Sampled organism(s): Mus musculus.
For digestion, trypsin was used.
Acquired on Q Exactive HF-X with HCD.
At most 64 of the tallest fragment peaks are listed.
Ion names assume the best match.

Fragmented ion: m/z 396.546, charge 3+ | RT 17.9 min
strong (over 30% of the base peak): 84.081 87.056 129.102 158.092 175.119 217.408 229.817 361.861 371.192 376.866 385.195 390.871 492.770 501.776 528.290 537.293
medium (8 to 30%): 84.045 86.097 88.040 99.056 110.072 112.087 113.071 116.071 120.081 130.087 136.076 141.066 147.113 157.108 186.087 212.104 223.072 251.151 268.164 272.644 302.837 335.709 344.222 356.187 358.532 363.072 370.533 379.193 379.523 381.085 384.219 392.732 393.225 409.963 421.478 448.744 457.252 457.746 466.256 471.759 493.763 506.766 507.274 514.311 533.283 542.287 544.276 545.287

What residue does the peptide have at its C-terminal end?
The residue is arginine (R).

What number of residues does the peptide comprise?
Number of residues: 10.

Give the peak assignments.
175.119: y1 | 344.222: y5++ | 466.256: y7++ | 501.776: y8++ | 537.293: y9++ | 358.532: y9+++ | 186.087: b2 | 157.108: y1-H2O | 514.311: y4-NH3 | 335.709: y5-NH3++ | 392.732: y6-H2O++ | 393.225: y6-NH3++ | 457.252: y7-H2O++ | 457.746: y7-NH3++ | 492.770: y8-H2O++ | 528.290: y9-H2O++ | 87.056: a1 | 158.092: a2 | 390.871: precursor-NH3+++ | 84.045: imm. E-H2O | 86.097: imm. L/I | 88.040: imm. D | 112.087: imm. R-NH3

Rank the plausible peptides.
  NAAEDRISRR [0.98]